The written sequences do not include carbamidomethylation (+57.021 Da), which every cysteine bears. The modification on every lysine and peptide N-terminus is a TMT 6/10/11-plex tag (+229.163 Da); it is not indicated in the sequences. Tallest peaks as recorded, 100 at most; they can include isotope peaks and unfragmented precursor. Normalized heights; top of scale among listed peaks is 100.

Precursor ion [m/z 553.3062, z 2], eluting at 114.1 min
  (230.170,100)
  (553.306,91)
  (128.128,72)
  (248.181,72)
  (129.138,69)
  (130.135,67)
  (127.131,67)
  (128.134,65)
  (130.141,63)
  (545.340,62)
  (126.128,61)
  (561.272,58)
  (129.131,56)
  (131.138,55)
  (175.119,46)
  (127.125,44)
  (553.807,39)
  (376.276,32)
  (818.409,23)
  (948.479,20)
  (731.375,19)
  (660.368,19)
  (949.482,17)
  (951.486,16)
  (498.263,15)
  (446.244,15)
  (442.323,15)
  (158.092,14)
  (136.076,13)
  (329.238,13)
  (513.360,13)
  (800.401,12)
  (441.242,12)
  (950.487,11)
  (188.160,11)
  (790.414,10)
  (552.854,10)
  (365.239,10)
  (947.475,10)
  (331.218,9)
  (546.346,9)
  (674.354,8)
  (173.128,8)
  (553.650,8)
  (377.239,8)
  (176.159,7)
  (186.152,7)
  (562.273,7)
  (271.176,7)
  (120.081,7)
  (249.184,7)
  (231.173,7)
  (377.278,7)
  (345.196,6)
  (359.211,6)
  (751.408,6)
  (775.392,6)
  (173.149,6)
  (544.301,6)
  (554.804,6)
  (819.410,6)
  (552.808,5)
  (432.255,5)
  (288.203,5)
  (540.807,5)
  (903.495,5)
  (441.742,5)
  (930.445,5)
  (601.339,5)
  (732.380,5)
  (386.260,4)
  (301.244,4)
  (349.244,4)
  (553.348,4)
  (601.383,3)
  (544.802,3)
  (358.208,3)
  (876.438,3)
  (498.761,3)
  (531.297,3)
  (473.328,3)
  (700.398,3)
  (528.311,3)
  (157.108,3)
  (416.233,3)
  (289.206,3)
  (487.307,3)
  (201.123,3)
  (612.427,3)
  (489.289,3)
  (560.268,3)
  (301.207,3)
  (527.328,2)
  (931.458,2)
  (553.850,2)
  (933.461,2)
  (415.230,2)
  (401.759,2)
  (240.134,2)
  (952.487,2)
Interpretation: TDDLGSLR (0.99)
Molecular formula: C43[13C]4H81N12[15N]O17; Monoisotopic mass: 1104.5978 Da; Intensity explained: 72%; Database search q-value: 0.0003; Protein match: Ras GTPase-activating protein 2 (RASA2, Q15283); Observed mass: 1104.598 Da; Residues the ladder does not order: none
Assignments: y1 (175.119) | y2 (288.203) | y4 (432.255) | y5 (545.340) | y6 (660.368) | y7 (775.392) | b1 (331.218) | b2 (446.244) | b3 (561.272) | b4 (674.354) | b5 (731.375) | b6 (818.409) | y1-H2O (157.108) | y1-NH3 (158.092) | y2-NH3 (271.176) | y3-NH3 (358.208) | y4-NH3 (415.230) | y5-H2O (527.328) | y5-NH3 (528.311) | b6-H2O (800.401) | a6 (790.414) | prec-H2O++ (544.301) | prec++ (553.306) | intact tag (230.170) | reporter (126.128) | reporter (127.125) | reporter (127.131) | reporter (128.128) | reporter (128.134) | reporter (129.131) | reporter (129.138) | reporter (130.135) | reporter (130.141) | reporter (131.138) | intact tag 13C (231.173) | prec-H2O++ 13C (544.802) | y5 13C (546.346) | prec++ 13C (553.807) | b3 13C (562.273) | b5 13C (732.380) | b6 13C (819.410)

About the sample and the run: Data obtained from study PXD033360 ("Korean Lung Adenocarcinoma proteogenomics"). Source species: Homo sapiens. Sample conditions: material: lung tissue; clinical group: never-smoker lung adenocarcinoma without EGFR or ALK alteration; extract: tryptic peptides, high-pH reversed-phase fraction, global proteome; fraction: 21. Proteolytic enzyme: trypsin. Data were collected with HCD fragmentation on Q Exactive.